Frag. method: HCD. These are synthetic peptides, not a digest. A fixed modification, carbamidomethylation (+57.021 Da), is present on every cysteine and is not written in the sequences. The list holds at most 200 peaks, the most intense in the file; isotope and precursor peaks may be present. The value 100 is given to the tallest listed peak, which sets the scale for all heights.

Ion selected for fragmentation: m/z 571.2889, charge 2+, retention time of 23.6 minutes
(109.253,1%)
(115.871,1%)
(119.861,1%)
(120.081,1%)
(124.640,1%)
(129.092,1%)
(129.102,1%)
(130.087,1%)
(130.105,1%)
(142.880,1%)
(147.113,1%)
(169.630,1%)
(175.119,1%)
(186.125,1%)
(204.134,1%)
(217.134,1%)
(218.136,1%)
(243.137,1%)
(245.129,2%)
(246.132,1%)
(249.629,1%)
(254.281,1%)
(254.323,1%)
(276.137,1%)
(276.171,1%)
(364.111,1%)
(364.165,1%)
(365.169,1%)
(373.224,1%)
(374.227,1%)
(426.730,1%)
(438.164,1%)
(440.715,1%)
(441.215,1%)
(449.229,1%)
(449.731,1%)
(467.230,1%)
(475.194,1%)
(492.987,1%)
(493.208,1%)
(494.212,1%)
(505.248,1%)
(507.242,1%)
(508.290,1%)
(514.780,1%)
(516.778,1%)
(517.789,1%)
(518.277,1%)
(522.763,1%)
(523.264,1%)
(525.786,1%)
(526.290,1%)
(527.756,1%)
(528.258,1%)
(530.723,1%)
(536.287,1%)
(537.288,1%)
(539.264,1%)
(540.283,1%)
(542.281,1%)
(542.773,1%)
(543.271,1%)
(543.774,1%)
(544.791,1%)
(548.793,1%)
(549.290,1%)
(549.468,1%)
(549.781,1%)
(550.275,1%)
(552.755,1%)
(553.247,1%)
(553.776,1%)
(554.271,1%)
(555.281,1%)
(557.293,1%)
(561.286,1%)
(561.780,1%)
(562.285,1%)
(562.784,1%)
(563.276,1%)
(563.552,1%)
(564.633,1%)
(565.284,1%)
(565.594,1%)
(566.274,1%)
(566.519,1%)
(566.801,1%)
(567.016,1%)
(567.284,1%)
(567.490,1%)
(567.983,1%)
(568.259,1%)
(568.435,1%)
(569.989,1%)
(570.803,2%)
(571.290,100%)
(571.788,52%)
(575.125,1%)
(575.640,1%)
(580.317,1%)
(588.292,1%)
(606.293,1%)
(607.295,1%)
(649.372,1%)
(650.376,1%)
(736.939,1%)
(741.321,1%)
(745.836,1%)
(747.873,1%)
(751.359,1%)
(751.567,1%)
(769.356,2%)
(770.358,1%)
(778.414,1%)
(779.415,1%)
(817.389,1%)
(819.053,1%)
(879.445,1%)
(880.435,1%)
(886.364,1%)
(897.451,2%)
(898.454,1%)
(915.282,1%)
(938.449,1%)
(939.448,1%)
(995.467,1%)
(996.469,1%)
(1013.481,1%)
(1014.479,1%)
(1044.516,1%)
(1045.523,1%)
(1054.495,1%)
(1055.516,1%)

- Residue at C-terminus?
  K = lysine.

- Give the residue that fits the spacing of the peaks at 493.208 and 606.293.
  The match is leucine or isoleucine (L/I): gap 113.085, residue mass 113.084.

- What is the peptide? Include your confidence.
  #1 PFKYIECGK - 0.99

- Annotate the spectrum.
  147.113 (y1), 204.134 (y2), 364.165 (y3), 493.208 (y4), 606.293 (y5), 769.356 (y6), 897.451 (y7), 449.229 (y7^2+), 1044.516 (y8), 522.763 (y8^2+), 245.129 (b2), 373.224 (b3), 536.287 (b4), 649.372 (b5), 778.414 (b6), 938.449 (b7), 995.467 (b8), 129.102 (y1-H2O), 130.087 (y1-NH3), 186.125 (y2-H2O), 475.194 (y4-H2O), 879.445 (y7-H2O), 440.715 (y7-NH3^2+), 518.277 (b4-H2O), 217.134 (a2), 508.290 (a4), 562.285 (parent-H2O^2+), 571.290 (parent^2+), 276.171 (int. FK), 120.081 (imm. F), 130.105 (y1-H2O isotope), 218.136 (a2 isotope), 246.132 (b2 isotope), 365.169 (y3 isotope), 374.227 (b3 isotope), 441.215 (y7-NH3^2+ isotope), 449.731 (y7^2+ isotope), 494.212 (y4 isotope), 523.264 (y8^2+ isotope), 537.288 (b4 isotope), 562.784 (parent-H2O^2+ isotope), 571.788 (parent^2+ isotope), 607.295 (y5 isotope), 650.376 (b5 isotope), 770.358 (y6 isotope), 779.415 (b6 isotope), 898.454 (y7 isotope), 939.448 (b7 isotope), 996.469 (b8 isotope), 1045.523 (y8 isotope)

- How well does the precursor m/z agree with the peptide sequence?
  Against the calculated m/z of 571.2892, the error is -0.5 ppm.

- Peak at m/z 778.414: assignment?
  m/z 778.414 is due to b6, that is, the first 6 residues (PFKYIE), charge 1+.

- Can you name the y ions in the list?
  y1, y2, y3, y4, y5, y6, y7 and y8.

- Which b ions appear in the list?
  b2, b3, b4, b5, b6, b7 and b8.